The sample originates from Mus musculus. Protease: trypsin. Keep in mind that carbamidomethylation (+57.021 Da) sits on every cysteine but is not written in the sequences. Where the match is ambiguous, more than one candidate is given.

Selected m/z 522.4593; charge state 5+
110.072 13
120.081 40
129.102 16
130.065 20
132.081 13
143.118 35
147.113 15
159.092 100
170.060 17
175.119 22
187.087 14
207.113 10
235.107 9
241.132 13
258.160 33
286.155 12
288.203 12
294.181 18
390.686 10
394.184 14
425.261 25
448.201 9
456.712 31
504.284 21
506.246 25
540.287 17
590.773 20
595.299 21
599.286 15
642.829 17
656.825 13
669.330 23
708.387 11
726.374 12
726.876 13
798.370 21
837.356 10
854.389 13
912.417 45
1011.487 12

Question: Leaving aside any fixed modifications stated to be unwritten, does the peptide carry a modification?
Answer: None to report.

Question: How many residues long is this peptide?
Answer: Residues: 21.

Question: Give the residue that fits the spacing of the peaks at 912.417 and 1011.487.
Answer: With a residue mass of 99.068, valine (V) matches the gap of 99.070.

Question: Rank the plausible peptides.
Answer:
  GIWHNDNKSFLVWVNEEDHLR [99%]

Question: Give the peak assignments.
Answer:
- immonium H, 110.072
- immonium F, 120.081
- a2, 143.118
- immonium W, 159.092
- y1, 175.119
- internal SF-CO, 207.113
- internal SF, 235.107
- internal VW-CO, 258.160
- internal VW, 286.155
- y2, 288.203
- y6-H2O++, 390.686
- y3, 425.261
- y7-NH3++, 448.201
- y7++, 456.712
- y8++, 506.246
- y4, 540.287
- y9-NH3++, 590.773
- y9++, 599.286
- b11++, 656.825
- y5, 669.330
- y6, 798.370
- b7, 837.356
- y7, 912.417
- y8, 1011.487

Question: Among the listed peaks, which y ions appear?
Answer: y1, y2, y3, y4, y5, y6, y7, y8 and y9.